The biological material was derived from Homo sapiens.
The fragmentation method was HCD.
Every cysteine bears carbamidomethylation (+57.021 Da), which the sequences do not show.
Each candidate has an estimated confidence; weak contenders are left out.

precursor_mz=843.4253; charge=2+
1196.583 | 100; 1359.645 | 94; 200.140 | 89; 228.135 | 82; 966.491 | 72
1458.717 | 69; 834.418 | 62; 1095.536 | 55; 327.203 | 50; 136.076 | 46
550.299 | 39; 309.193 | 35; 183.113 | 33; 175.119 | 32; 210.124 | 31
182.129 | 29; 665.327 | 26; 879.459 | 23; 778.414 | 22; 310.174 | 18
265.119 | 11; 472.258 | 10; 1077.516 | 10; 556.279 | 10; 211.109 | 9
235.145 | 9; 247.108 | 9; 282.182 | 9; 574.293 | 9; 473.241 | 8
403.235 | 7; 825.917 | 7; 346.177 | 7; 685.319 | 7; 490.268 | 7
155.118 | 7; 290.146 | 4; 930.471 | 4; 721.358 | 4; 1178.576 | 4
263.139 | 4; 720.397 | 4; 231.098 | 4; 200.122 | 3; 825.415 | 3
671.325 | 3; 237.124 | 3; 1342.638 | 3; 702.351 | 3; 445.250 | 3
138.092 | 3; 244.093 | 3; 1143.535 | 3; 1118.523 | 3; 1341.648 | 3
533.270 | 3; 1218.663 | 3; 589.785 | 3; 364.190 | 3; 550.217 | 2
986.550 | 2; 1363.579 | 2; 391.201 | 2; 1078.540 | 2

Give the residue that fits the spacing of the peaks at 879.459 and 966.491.
Gap of 87.032 observed, consistent with residue mass 87.032 for serine (S).

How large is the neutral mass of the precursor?
1684.836 Da, where the mass equals 2 times (m/z − 1.00728).

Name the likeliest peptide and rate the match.
QVVYTESTIDFLDR
Confidence in the match: 99%

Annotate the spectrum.
1196.583 -> y10; 1359.645 -> y11; 200.140 -> a2; 228.135 -> b2; 966.491 -> y8; 1458.717 -> y12; 834.418 -> precursor-H2O++; 1095.536 -> y9; 327.203 -> b3; 136.076 -> imm. Y; 550.299 -> y4; 309.193 -> b3-H2O; 175.119 -> y1; 210.124 -> b2-H2O; 665.327 -> y5; 879.459 -> y7; 778.414 -> y6; 310.174 -> b3-NH3; 265.119 -> int(YT); 472.258 -> b4-H2O; 1077.516 -> y9-H2O; 211.109 -> b2-NH3; 235.145 -> int(VY-CO); 247.108 -> int(YT-H2O); 574.293 -> b5-NH3; 473.241 -> b4-NH3; 403.235 -> y3; 346.177 -> int(VYT-H2O); 490.268 -> b4; 290.146 -> y2; 1178.576 -> y10-H2O; 263.139 -> int(VY); 231.098 -> int(TE); 671.325 -> y11-H2O++; 237.124 -> int(YT-CO); 702.351 -> b6-H2O; 533.270 -> y4-NH3; 589.785 -> y10-H2O++; 364.190 -> int(VYT)